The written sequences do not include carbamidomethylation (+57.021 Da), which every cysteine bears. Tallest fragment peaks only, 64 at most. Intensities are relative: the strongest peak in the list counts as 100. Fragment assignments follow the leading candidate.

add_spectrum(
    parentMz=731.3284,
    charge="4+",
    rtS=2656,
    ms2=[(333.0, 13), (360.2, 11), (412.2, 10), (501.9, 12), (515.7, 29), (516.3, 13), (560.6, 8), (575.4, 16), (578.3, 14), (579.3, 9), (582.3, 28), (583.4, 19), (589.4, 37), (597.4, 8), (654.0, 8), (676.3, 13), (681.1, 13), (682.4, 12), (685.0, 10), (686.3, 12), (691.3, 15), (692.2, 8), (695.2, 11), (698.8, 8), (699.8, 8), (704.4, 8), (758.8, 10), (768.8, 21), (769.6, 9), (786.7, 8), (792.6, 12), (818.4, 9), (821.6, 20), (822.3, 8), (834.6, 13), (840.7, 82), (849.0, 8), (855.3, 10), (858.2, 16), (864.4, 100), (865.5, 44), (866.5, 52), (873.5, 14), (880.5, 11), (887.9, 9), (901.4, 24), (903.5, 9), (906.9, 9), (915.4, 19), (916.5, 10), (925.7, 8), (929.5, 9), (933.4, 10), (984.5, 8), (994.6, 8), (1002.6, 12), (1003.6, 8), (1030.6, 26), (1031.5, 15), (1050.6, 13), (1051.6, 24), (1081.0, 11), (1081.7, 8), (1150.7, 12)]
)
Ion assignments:
y7	818.4
y8	933.4
y9	1030.6
y10++	589.4
y13++	768.8
y19++	1081.0
y23+++	840.7
y24+++	864.4
b3	333.0
b11	1050.6
b17++	873.5
y9 M+1	1031.5
Proposed peptide: M(ox)GQAGSTISNSHAQPFDFPDDSQNAK(fo)K
Confidence: 45%
Alternative assignments: M(ox)GQAGSTISNSHAQPFDFPDDS(fo)QNAKK (35%); M(ox)GQAGSTISNSHAQPFDFPDDSQNAKK(fo) (10%)
The doubt is over which residue is modified.
Taxon: Mus musculus; Observed mass: 2921.284 Da

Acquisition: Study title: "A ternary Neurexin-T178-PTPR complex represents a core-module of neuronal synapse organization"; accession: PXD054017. Organisms in this study: Mus musculus and Rattus norvegicus. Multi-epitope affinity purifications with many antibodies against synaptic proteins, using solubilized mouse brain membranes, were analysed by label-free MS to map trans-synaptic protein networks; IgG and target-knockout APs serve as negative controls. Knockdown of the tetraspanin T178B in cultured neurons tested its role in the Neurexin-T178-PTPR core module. Experimental condition: material: brain membrane fraction; treatment: affinity purification with anti-XKR6; method: Orbitrap Elite, CID top10. Protease: trypsin. Fragment m/z values are accurate only to about 0.5.